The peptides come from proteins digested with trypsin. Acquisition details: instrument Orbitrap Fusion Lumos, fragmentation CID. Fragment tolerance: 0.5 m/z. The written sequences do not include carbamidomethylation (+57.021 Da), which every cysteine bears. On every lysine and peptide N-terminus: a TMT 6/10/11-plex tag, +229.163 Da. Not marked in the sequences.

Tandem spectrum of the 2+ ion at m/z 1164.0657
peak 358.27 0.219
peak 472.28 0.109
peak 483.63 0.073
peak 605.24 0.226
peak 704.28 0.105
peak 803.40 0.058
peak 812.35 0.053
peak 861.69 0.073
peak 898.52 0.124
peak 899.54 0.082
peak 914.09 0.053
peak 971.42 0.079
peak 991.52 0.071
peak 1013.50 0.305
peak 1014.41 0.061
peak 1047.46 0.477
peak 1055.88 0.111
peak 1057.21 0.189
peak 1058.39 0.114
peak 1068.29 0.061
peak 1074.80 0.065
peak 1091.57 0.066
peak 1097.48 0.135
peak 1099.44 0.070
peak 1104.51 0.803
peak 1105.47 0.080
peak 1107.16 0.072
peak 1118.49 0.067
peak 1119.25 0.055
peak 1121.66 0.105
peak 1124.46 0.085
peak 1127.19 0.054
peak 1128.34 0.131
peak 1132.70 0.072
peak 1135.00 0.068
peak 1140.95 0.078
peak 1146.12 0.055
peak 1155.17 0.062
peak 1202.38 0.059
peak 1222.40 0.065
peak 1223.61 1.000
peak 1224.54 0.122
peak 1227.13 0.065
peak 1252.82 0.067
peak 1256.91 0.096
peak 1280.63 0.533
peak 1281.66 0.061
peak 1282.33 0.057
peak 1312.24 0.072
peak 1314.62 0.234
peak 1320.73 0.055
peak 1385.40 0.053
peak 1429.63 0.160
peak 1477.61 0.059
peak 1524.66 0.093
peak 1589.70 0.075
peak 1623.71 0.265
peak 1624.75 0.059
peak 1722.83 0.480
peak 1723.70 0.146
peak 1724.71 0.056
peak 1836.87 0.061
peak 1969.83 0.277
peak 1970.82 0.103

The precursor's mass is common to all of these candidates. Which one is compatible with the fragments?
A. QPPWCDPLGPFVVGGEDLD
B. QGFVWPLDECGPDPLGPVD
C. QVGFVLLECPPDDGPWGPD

Option A, QPPWCDPLGPFVVGGEDLD. In terms of matched b and y ions, the counts are 18 for A, 4 for B and 2 for C.

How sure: very strong, 99%
Peaks accounted for:
| m/z | ion |
|---|---|
| 358.27 | b1 |
| 605.24 | y6 |
| 704.28 | y7 |
| 803.40 | y8 |
| 898.52 | b5 |
| 899.54 | b5 13C |
| 1013.50 | b6 |
| 1014.41 | b6 13C |
| 1047.46 | y10 |
| 1104.51 | y11 |
| 1105.47 | y11 13C |
| 1155.17 | p-H2O++ |
| 1223.61 | b8 |
| 1224.54 | b8 13C |
| 1280.63 | b9 |
| 1281.66 | b9 13C |
| 1314.62 | y13 |
| 1429.63 | y14 |
| 1524.66 | b11 |
| 1589.70 | y15 |
| 1623.71 | b12 |
| 1624.75 | b12 13C |
| 1722.83 | b13 |
| 1723.70 | b13 13C |
| 1836.87 | b15 |
| 1969.83 | y18 |
| 1970.82 | y18 13C |